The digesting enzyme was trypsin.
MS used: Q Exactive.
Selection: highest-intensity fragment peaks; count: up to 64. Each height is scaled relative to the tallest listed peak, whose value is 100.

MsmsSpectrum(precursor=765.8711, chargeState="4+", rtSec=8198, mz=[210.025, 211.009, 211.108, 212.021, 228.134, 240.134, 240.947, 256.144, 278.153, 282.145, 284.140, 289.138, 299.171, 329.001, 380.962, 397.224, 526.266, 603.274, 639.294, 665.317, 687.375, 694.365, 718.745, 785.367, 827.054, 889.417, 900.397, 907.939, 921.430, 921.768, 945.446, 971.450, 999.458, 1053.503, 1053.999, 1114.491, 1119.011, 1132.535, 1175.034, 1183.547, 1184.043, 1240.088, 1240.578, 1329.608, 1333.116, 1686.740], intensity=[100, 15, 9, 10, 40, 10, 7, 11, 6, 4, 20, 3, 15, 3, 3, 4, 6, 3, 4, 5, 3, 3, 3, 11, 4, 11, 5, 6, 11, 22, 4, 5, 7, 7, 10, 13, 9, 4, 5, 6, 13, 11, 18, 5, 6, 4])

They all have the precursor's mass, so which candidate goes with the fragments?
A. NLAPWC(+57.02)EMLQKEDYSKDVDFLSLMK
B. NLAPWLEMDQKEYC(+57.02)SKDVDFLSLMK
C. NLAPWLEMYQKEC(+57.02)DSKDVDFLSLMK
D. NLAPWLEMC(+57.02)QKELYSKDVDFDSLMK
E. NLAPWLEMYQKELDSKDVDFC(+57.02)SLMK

E, NLAPWLEMYQKELDSKDVDFC(+57.02)SLMK.

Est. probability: 99%
Annotation:
b2-NH3	211.108
b2	228.134
y2	278.153
b3-NH3	282.145
b3	299.171
int PWL	397.224
int PWLE	526.266
y11++	665.317
y6	785.367
y20+++	827.054
y7	900.397
y15++	907.939
y22+++	921.430
y22+++ isotope	921.768
y8	999.458
y17++	1053.503
y17++ isotope	1053.999
y9	1114.491
y18++	1119.011
y19-NH3++	1175.034
y19++	1183.547
y19++ isotope	1184.043
y20++	1240.088
y11	1329.608
y21++	1333.116
y14	1686.740